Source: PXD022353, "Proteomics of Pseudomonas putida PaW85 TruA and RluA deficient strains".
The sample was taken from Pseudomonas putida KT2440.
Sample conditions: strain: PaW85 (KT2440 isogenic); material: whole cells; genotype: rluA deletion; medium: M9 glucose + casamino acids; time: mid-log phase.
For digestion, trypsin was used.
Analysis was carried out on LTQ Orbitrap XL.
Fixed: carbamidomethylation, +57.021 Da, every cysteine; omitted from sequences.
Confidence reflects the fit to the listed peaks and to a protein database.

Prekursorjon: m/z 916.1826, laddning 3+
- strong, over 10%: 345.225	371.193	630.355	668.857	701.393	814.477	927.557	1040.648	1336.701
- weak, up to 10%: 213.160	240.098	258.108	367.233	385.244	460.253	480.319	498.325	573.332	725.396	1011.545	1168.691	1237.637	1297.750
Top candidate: IVATLGPASNSPEVIEQLILAGLDVAR
Confidence: about even, 50%
Could also be: IVATLGPASNSPEVLEQLILAGLDVAR - about even, 50%
Measured neutral mass: 2745.526 Da
Ions assigned (top candidate):
345.225 y3
460.253 y4
573.332 y5
630.355 y6
701.393 y7
814.477 y8
927.557 y9
1040.648 y10
1168.691 y11
1297.750 y12
213.160 b2
385.244 b4
498.325 b5
1011.545 b11
1237.637 b13
1336.701 b14
367.233 b4-H2O
480.319 b5-H2O
240.098 int. EQ-H2O
258.108 int. EQ
371.193 int. IEQ